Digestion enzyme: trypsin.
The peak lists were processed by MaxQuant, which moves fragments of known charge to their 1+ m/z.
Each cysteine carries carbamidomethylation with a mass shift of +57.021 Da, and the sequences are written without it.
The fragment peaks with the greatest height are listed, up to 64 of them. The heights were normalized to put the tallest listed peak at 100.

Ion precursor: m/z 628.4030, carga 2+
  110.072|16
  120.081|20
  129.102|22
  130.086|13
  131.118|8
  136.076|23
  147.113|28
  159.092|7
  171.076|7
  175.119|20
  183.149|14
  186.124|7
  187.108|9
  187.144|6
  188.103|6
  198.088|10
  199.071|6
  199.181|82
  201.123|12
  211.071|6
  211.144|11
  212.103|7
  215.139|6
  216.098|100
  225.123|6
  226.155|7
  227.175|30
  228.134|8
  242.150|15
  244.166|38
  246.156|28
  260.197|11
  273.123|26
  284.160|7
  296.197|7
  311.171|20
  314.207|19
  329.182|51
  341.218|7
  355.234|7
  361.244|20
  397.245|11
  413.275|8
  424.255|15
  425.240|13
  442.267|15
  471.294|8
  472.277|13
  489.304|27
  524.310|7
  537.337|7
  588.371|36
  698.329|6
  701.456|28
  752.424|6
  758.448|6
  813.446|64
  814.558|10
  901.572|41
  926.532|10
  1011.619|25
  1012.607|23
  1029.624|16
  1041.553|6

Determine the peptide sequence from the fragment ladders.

Charge 2+ and m/z 628.4030 put the neutral mass of the precursor at 1254.791 Da.

Beginning at water plus a proton (19.018), read the y ions from the C-terminus:
y1 147.113: +128.095 = K
y2 260.197: +113.084 = L/I
y3 361.244: +101.047 = T
y4 489.304: +128.060 = Q
y5 588.371: +99.067 = V
y6 701.456: +113.085 = L/I
y8 901.572: +200.116 = perhaps L/I + S, or T + V (order unknown)
y9 1029.624: +128.052 = Q
MH+ minus the last y ion: 226.17 = tentatively L/I + L/I

Take a proton (1.007) as the start and read the b series from the N-terminus:
b2 227.175: +226.168 = tentatively L/I + L/I
b3 355.234: +128.059 = Q
b4 442.267: +87.033 = S

Joining the ladders at b 442.267 and y 701.456: 113.08 = L/I

Combined: (226.168 Da)QSLLVQTLK. These steps give only the mass of each gap. Each L may be isoleucine.

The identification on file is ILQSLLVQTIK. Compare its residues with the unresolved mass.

The gap of 226.168 is IL, calculated 226.168.
Its calculated mass is 1254.791 Da, and the precursor gives 1254.791.

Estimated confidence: highly likely
Lower-ranked matches: LLQSLLVQTIK, less likely
Fragment matches for the first candidate: 147.113 [y1], 260.197 [y2], 361.244 [y3], 489.304 [y4], 588.371 [y5], 701.456 [y6], 901.572 [y8], 1029.624 [y9], 227.175 [b2], 355.234 [b3], 442.267 [b4], 129.102 [y1-H2O], 130.086 [y1-NH3], 471.294 [y4-H2O], 472.277 [y4-NH3], 1011.619 [y9-H2O], 1012.607 [y9-NH3], 424.255 [b4-H2O], 425.240 [b4-NH3], 537.337 [b5-H2O], 199.181 [a2], 296.197 [int. SLL-H2O], 311.171 [int. LQS-H2O], 314.207 [int. SLL], 329.182 [int. LQS], 341.218 [int. LVQ], 413.275 [int. SLLV]